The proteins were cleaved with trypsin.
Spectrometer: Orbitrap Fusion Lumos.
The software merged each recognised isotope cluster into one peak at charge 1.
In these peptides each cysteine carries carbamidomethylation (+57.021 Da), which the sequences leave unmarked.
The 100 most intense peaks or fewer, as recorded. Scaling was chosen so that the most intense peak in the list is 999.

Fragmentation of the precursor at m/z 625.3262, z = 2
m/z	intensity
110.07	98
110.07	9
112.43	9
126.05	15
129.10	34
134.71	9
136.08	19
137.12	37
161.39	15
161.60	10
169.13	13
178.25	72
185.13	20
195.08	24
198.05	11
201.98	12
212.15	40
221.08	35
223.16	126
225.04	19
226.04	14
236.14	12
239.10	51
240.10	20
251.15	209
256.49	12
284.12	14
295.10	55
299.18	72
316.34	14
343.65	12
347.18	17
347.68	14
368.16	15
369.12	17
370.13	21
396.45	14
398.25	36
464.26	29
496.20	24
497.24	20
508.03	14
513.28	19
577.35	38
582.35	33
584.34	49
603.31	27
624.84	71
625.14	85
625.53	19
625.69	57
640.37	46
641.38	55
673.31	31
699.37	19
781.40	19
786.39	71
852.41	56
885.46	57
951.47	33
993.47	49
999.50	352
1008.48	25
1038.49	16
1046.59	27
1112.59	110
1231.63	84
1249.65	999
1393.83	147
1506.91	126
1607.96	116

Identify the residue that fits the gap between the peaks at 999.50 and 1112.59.
gap=113.09; residue=leucine or isoleucine (L/I); residue mass=113.08

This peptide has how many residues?
Residues: 11.

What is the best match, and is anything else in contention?
HLNVLCDVSGK(+8)
Confidence: almost certain, 99%

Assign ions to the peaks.
212.15: y2
299.18: y3
398.25: y4
513.28: y5
673.31: y6
786.39: y7
885.46: y8
999.50: y9
1112.59: y10
251.15: b2
464.26: b4
577.35: b5
852.41: b7
951.47: b8
1038.49: b9
137.12: y1-H2O
347.18: b3-H2O
223.16: a2
1249.65: p
110.07: immonium H

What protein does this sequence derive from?
Dedicator of cytokinesis protein 8 (DOCK8, Q8NF50), residues 181 to 191.

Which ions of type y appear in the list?
y2, y3, y4, y5, y6, y7, y8, y9 and y10.

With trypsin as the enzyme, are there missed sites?
No site was missed.